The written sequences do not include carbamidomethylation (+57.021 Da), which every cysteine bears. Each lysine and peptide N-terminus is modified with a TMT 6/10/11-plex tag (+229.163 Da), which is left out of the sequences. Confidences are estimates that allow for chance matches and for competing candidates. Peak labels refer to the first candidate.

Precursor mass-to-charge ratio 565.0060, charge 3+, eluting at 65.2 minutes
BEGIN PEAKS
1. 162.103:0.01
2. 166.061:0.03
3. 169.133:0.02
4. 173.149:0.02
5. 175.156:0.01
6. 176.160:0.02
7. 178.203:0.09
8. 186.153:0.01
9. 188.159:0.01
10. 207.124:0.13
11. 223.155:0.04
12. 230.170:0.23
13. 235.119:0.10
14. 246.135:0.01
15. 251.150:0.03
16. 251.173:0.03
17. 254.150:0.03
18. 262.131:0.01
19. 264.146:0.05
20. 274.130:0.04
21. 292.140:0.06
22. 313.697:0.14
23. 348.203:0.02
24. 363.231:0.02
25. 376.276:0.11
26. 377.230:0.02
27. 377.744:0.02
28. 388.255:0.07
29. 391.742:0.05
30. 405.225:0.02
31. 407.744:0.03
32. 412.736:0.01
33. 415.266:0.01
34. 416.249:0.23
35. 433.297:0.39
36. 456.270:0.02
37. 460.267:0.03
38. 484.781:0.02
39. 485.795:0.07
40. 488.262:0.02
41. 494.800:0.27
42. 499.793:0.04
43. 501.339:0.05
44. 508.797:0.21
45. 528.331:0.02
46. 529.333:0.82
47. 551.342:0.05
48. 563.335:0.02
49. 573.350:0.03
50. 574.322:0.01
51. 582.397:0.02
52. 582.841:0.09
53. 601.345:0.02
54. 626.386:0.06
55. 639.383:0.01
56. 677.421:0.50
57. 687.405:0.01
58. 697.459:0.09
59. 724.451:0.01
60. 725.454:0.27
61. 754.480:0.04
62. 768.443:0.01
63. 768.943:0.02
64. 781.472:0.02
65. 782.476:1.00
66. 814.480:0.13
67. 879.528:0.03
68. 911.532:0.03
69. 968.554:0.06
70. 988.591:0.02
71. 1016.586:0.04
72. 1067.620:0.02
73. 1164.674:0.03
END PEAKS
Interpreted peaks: 376.276 y1+ +K, 433.297 y2+ +G, 677.421 y4+ +IM, 814.480 y5+ +H, 407.744 y5++, 911.532 y6+ +P, 456.270 y6++, 968.554 y7+ +G, 484.781 y7++, 1067.620 y8+ +V, 1164.674 y9+ +P, 582.841 y9++, 639.383 y10++ +L, 416.249 b1+ +W, 529.333 b2+ +L, 626.386 b3+ +P, 725.454 b4+ +V, 782.476 b5+ +G, 879.528 b6+ +P, 1016.586 b7+ +H, 508.797 b7++, 574.322 y9-NH3++, 499.793 b7-H2O++, 388.255 a1+, 501.339 a2+, 697.459 a4+, 754.480 a5+, 988.591 a7+, 207.124 internal PH-CO, 223.155 internal HI-CO, 235.119 internal PH, 251.150 internal HI, 254.150 internal PVG, 292.140 internal GPH, 348.203 internal PHI, 405.225 internal GPHI, 488.262 internal PVGPH, 601.345 internal PVGPHI, 230.170 intact tag
Peptide call: WLPVGPHIMGK
Match probability: 99%
Alternative assignments: n/a
Monoisotopic mass: 1691.9951 Da; Error: +0.6 ppm; Intensity explained: 81%; Protein match: Thiol S-methyltransferase TMT1B (Tmt1b, Q9DD20); Position in protein: 231-241; Taxon: Mus musculus; Order taken from the database: I8-M9

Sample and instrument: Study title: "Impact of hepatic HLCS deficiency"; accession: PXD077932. Taxon: Mus musculus. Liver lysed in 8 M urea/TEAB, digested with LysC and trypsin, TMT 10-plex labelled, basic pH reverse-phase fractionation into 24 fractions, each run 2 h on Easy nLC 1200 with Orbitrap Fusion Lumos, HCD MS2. Recorded for this sample: run type: fraction series; material: liver; genotype: Hlcs floxed; time: 24 h fasted; tmt mix: eGFP-injected control and iCre-injected Hlcs liver knockout; fraction: 24. Digestion of the proteins employed trypsin. Mass spectrometer Orbitrap Fusion Lumos, fragmentation HCD.